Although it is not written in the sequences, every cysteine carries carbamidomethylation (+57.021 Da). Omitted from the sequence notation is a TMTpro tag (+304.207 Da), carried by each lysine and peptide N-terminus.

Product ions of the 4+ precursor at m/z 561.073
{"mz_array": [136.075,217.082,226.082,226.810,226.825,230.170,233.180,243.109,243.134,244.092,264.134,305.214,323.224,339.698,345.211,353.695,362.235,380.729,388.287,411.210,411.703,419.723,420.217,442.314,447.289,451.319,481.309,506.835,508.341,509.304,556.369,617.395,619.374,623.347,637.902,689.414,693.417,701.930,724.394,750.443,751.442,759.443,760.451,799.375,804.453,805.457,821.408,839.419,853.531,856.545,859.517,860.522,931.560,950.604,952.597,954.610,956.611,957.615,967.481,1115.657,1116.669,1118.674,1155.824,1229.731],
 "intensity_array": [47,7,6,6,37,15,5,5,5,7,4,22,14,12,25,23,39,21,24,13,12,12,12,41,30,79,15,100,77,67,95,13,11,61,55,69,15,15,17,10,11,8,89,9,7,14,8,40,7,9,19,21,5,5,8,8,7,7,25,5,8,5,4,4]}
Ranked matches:
#1 GFNTDQYVEKK (0.99)
Elemental formula: C83[13C]21H164N18[15N]6O29; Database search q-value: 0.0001
Fragment annotation:
| m/z | ion |
|---|---|
| 506.84 | y3(2+) |
| 556.37 | y4(2+) |
| 451.32 | y1 |
| 509.30 | b2 |
| 623.35 | b3 |
| 637.90 | y5(2+) |
| 136.08 | Imm-Y |
| 442.31 | y2(2+) |
| 839.42 | b5 |
| 362.24 | b1 |
| 967.48 | b6 |
| 305.21 | tag ion |
| 724.39 | b4 |
| 693.42 | y6-NH3(2+) |
| 701.93 | y6(2+) |
| 481.31 | a2 |
| 750.44 | y7-H2O(2+) |
| 759.44 | y7(2+) |
| 821.41 | b5-H2O |
| 244.09 | internal-DQ |
| 217.08 | internal-TD |

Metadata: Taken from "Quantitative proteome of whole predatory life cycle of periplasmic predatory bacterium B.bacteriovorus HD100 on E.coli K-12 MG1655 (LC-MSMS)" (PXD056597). Sample from Bdellovibrio bacteriovorus HD100. Protease for the digest: trypsin. Data were collected on Orbitrap Fusion Lumos.